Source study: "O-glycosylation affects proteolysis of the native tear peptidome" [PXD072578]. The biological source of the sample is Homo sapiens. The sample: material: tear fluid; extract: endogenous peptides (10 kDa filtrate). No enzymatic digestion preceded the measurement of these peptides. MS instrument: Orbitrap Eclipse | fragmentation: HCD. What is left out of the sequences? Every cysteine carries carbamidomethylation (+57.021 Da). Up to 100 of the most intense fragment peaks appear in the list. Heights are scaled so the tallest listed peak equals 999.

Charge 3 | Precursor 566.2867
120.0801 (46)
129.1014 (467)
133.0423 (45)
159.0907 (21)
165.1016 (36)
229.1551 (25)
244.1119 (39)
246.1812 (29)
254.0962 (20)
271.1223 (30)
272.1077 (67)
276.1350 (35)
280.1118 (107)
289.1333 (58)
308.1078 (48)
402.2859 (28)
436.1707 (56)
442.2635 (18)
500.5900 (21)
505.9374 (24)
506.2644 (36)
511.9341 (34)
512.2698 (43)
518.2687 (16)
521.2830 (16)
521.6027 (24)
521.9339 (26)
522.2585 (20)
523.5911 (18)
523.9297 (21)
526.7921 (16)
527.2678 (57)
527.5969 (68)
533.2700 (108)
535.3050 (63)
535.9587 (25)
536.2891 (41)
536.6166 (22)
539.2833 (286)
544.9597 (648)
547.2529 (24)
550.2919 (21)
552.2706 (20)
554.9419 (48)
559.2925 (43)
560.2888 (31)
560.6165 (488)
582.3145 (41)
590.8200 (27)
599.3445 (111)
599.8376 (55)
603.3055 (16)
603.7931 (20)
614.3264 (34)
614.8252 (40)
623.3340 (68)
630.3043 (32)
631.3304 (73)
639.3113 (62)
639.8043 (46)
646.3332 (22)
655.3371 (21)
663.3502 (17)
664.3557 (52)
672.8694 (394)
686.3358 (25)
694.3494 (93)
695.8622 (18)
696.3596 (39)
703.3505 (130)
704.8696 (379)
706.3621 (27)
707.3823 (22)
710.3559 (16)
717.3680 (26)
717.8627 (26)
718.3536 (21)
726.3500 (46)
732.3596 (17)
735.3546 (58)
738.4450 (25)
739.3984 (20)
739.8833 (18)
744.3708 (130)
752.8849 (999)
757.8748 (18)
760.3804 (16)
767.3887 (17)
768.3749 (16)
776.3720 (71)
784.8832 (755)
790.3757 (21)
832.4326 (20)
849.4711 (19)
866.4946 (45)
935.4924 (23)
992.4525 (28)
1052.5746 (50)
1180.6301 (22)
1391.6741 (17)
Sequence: KCFQWQRNM(ox)RKV
Assignment confidence: very strong
Lower-ranked matches: none close
Modified residues: oxidation on M9; Molecular formula: C73H117N25O18S2; Theoretical neutral mass: 1695.8450 Da; Matched intensity: 56%; From protein: Lactotransferrin (LTF, P02788); Position in protein: 37-48; Observed mass: 1695.838 Da; Order taken from the database: Q4-R7, N8-M9
Ion assignments:
246.1812  y2
402.2859  y3
663.3502  y5
631.3304  y9^2
704.8696  y10^2
784.8832  y11^2
523.5911  y11^3
289.1333  b2
726.3500  b10^2
790.3757  b11^2
229.1551  y2-NH3
646.3332  y5-NH3
1391.6741  y10-NH3
672.8694  y10-CH4SO^2
696.3596  y10-NH3^2
752.8849  y11-CH4SO^2
776.3720  y11-NH3^2
271.1223  b2-H2O
272.1077  b2-NH3
544.9597  prec-CH4SO^3
560.2888  prec-H2O^3
560.6165  prec-NH3^3
120.0801  Imm-F
133.0423  Imm-C(cam)
159.0907  Imm-W
523.9297  y11^3 M+1